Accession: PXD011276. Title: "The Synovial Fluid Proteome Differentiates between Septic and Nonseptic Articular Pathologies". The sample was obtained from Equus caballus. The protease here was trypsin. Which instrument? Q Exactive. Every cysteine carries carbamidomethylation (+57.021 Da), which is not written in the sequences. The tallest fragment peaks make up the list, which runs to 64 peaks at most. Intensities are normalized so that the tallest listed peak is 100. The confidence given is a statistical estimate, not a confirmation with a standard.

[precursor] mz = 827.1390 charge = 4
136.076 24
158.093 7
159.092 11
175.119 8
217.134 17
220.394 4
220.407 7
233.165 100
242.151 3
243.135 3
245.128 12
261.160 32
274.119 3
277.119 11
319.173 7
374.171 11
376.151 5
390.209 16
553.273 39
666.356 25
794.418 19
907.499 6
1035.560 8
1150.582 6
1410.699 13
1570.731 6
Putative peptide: FLEPFEIDDHQQVHCPYDQLQIYASGR (fairly high)
Modifications: only the fixed ones
Formula: C148H213N39O46S
Bonds covered: 11 of 26
From protein: Complement C1r subcomponent (C1R, F6Z5L1)
Protein positions: 237-263
Organism: Equus caballus
Measured neutral mass: 3304.527 Da
Peak labels: 136.076 is Imm-Y, 158.093 is y1-17, 175.119 is y1, 217.134 is int(PF-28), 233.165 is a2, 242.151 is int(QL), 243.135 is int(LE), 245.128 is int(PF), 261.160 is b2, 277.119 is int(FE), 319.173 is y3, 374.171 is int(EPF), 376.151 is int(PYD), 553.273 is y5, 666.356 is y6, 794.418 is y7, 907.499 is y8, 1035.560 is y9, 1150.582 is y10, 1410.699 is y12, 1570.731 is y13